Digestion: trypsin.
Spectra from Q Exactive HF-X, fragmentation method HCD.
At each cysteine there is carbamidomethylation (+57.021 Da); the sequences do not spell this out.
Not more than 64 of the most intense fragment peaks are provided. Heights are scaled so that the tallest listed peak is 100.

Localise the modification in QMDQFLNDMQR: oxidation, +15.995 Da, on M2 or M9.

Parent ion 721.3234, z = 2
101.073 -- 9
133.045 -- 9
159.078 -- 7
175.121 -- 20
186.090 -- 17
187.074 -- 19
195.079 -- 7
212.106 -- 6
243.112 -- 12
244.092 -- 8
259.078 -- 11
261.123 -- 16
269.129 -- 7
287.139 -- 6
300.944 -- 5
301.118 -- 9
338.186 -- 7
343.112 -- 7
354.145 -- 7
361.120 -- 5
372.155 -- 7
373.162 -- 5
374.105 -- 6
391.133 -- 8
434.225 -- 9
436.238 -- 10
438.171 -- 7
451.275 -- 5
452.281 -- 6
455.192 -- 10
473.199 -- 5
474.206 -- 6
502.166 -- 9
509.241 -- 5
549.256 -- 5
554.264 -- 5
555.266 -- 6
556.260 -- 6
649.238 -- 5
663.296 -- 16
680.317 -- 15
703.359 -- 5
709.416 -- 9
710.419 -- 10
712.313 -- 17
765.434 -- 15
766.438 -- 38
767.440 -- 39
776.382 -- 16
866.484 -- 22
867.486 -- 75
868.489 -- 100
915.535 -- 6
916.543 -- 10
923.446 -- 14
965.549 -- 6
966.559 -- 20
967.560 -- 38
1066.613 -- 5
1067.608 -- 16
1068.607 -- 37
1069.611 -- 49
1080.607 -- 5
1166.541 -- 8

Position of the modification: M2. Written out: QM(+15.99)DQFLNDMQR. The site that agrees with y5+ at 663.296, y6+ at 776.382 and y7+ at 923.446 is M2 and not M9.

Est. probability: 99%
Fragment ions: 175.12 is y1+, 434.23 is y3+, 549.26 is y4+, 663.30 is y5+, 776.38 is y6+, 923.45 is y7+, 1166.54 is y9+, 391.13 is b3+, 212.11 is b2-CH4SO+, 259.08 is b2-NH3+, 374.11 is b3-NH3+, 455.19 is b4-CH4SO+, 502.17 is b4-NH3+, 649.24 is b5-NH3+, 101.07 is a1+, 712.31 is parent-H2O++